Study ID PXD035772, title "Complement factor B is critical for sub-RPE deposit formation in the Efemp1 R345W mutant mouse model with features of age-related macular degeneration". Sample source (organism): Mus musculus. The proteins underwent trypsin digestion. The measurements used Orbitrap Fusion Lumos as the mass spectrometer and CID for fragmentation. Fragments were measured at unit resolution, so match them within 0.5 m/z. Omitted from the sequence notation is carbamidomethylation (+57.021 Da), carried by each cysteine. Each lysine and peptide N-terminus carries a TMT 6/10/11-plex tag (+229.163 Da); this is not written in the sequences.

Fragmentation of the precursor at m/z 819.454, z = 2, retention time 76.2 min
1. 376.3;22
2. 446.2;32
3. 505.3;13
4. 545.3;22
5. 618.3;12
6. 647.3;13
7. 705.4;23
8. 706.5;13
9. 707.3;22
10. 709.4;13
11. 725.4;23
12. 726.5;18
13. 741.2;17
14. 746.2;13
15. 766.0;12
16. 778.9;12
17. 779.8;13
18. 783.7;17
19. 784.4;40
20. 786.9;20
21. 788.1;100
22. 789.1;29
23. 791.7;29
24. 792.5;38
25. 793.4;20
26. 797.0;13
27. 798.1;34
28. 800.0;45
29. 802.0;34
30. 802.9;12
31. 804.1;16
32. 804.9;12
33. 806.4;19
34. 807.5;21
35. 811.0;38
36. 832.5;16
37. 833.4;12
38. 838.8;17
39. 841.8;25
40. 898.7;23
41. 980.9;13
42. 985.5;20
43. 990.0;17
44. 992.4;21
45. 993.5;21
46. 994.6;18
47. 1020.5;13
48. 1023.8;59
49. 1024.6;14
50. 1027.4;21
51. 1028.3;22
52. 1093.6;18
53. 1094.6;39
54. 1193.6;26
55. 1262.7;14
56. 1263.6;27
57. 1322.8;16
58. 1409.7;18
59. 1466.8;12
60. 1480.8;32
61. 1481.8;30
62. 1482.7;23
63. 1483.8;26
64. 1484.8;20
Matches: {"SEVTGETSLEK": 0.99}
Mods: only the fixed ones
Formula: C64[13C]8H122N14[15N]2O26
Precursor neutral mass: 1636.893 Da
Matched peaks: {"376.3": "y(1)", "505.3": "y(2)", "705.4": "y(4)", "806.4": "y(5)", "992.4": "y(7)", "1093.6": "y(8)", "446.2": "b(2)", "545.3": "b(3)", "832.5": "b(6)", "1020.5": "b(8)", "1262.7": "b(10)", "618.3": "y(3) or a(4)", "706.5": "y(4) isotope"}